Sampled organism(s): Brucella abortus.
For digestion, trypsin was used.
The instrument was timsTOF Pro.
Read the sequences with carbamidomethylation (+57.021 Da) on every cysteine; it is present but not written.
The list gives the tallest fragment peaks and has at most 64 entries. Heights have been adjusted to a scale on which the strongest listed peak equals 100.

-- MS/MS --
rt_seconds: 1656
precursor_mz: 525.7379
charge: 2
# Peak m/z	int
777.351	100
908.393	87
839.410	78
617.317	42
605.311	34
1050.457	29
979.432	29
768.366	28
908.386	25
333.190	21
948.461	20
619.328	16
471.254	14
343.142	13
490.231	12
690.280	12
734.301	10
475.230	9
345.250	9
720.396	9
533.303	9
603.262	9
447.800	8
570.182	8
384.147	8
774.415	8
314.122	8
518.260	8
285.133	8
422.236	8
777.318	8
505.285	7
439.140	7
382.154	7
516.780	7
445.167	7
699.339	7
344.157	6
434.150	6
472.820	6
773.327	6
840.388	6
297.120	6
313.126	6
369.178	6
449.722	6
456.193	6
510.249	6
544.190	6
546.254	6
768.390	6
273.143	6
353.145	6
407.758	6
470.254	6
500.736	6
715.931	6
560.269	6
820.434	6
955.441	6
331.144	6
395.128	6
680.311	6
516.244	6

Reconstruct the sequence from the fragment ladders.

With m/z 525.7379 and charge 2+, the precursor has a neutral mass of 1049.461 Da.

y ions: C-terminus first, starting mass water plus a proton (19.018):
y2 333.190: +314.172 = possibly K + W
y3 470.254: +137.064 = H
y4 617.317: +147.063 = F
y5 777.351: +160.034 = C(+57.02)
y6 908.393: +131.042 = M
y7 979.432: +71.039 = A
From the end of the y ladder to the whole peptide (MH+): 71.04 = A

Combined: AAMCFH[314.172]. These steps give only the mass of each gap.

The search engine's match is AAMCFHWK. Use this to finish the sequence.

314.172 = WK (calculated 314.174)
Total: 1049.458 Da calculated, 1049.461 Da from the precursor.

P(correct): 99%
Fragment ions: y2 333.190; b4 434.150; internal CFH 445.167; y3 470.254; y4 617.317; y5 777.351; y6 908.393; y7 979.432